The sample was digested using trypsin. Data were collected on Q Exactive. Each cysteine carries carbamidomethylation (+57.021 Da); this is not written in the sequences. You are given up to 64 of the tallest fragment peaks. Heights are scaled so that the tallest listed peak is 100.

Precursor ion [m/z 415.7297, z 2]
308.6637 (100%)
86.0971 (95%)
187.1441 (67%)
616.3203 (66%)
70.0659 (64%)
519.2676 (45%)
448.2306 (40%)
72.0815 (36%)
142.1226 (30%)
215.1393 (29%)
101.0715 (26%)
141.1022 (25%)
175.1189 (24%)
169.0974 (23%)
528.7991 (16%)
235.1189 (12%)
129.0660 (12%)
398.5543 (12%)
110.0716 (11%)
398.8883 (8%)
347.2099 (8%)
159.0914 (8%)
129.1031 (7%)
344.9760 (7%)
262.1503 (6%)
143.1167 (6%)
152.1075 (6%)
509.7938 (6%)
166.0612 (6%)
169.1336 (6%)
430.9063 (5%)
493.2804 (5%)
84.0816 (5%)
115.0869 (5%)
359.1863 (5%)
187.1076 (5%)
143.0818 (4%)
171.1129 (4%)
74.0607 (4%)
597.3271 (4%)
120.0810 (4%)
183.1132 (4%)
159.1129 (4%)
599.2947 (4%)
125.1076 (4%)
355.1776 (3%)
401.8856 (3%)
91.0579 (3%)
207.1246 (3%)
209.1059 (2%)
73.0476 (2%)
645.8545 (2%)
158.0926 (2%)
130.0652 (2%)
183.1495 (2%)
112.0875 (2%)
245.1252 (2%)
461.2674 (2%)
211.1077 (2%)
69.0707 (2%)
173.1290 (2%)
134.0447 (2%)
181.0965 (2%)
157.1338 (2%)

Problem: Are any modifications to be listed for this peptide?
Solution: No modifications to list.

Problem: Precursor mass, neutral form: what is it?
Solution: Neutral mass: 829.445 Da; formula: (m/z − 1.00728) × 2.

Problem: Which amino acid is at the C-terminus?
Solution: Arginine, R.

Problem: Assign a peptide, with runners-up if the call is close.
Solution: ITPAWSR (prob. 99%)

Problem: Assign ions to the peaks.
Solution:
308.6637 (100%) y(5)²⁺
86.0971 (95%) Imm-L/I
187.1441 (67%) a(2)
616.3203 (66%) y(5)
70.0659 (64%) Imm-P
519.2676 (45%) y(4)
448.2306 (40%) y(3)
72.0815 (36%) ?
142.1226 (30%) ?
215.1393 (29%) b(2)
101.0715 (26%) ?
141.1022 (25%) int PA-CO
175.1189 (24%) y(1)
169.0974 (23%) int PA
528.7991 (16%) ?
235.1189 (12%) ?
129.0660 (12%) ?
398.5543 (12%) ?
110.0716 (11%) ?
398.8883 (8%) ?
347.2099 (8%) ?
159.0914 (8%) Imm-W
129.1031 (7%) ?
344.9760 (7%) ?
262.1503 (6%) y(2)
143.1167 (6%) ?
152.1075 (6%) ?
509.7938 (6%) ?
166.0612 (6%) ?
169.1336 (6%) ?
430.9063 (5%) ?
493.2804 (5%) ?
84.0816 (5%) ?
115.0869 (5%) ?
359.1863 (5%) y(6)²⁺
187.1076 (5%) ?
143.0818 (4%) ?
171.1129 (4%) ?
74.0607 (4%) Imm-T
597.3271 (4%) ?
120.0810 (4%) ?
183.1132 (4%) ?
159.1129 (4%) ?
599.2947 (4%) y(5)-NH3
125.1076 (4%) ?
355.1776 (3%) int PAW
401.8856 (3%) ?
91.0579 (3%) ?
207.1246 (3%) ?
209.1059 (2%) ?
73.0476 (2%) ?
645.8545 (2%) ?
158.0926 (2%) y(1)-NH3
130.0652 (2%) ?
183.1495 (2%) ?
112.0875 (2%) Imm-R-NH3
245.1252 (2%) y(2)-NH3
461.2674 (2%) ?
211.1077 (2%) ?
69.0707 (2%) ?
173.1290 (2%) ?
134.0447 (2%) ?
181.0965 (2%) ?
157.1338 (2%) ?

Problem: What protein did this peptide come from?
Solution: Methyltransferase type 11 domain-containing protein (FRAAL0865, Q0RSD1), residues 151 to 157.

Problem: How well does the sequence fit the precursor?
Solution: The calculated value is m/z 415.7296, and the resulting error is +0.3 ppm.

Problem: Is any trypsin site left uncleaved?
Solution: No missed cleavages.

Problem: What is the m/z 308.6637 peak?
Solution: You are looking at y(5)²⁺ at m/z 308.6637, which corresponds to the last 5 residues (PAWSR), charge 2+.